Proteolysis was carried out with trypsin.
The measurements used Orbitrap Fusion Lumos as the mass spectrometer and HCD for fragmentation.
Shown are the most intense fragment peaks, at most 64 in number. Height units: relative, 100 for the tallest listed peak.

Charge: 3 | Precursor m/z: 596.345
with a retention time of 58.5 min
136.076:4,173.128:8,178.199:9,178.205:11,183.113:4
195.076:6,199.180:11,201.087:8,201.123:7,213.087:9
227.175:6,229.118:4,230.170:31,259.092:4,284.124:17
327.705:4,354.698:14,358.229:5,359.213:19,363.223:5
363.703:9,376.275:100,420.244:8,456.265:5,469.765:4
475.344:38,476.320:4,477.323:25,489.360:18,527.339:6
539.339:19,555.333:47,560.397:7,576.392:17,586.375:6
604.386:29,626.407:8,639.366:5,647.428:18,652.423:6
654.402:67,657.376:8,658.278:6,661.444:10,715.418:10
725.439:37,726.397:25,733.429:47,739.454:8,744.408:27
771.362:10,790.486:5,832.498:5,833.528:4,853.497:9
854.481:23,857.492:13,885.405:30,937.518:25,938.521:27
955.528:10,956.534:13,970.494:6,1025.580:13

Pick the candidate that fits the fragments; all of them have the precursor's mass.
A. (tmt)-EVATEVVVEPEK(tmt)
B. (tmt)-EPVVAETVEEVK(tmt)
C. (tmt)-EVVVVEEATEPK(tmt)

The answer is B, (tmt)-EPVVAETVEEVK(tmt). Matched b and y ions: 2 for A, 12 for B and 2 for C.

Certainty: 99%
Annotation: 376.275 y1 | 654.402 b4 | 733.429 y4 | 555.333 b3 | 475.344 y2 | 725.439 b5 | 230.170 intact tag | 604.386 y3 | 938.521 b7-H2O iso1 | 937.518 b7-H2O | 854.481 b6 | 359.213 b1 | 955.528 b7 | 715.418 y4-H2O | 657.376 y10-H2O 2+ | 626.407 a4 | 201.087 internal AE | 173.128 internal TV-CO | 201.123 internal TV | 527.339 a3 | 586.375 y3-H2O | 456.265 b2 | 832.498 y5 | 259.092 internal EE | 229.118 internal VE | 183.113 internal TV-H2O